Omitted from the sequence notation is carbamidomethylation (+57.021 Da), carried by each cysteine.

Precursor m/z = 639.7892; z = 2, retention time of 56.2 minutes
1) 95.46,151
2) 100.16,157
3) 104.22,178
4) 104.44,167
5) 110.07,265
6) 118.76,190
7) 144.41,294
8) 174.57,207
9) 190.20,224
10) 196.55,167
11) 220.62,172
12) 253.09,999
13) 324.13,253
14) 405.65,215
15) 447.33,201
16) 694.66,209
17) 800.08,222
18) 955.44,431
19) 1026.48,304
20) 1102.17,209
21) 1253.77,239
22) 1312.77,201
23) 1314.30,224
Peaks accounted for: b2+ 253.09 | y9+ 1026.48 | immonium H 110.07
Putative IDs:
- HDHQLSSDPDK (prob. 60%)
Measured neutral mass: 1277.564 Da

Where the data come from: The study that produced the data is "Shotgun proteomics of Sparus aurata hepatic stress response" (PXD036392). The material is from Sparus aurata. Recorded for this sample: material: liver; trial: overcrowding; time: 54 days. Peptides were produced with trypsin as the protease. The experiment used Q Exactive as its mass spectrometer.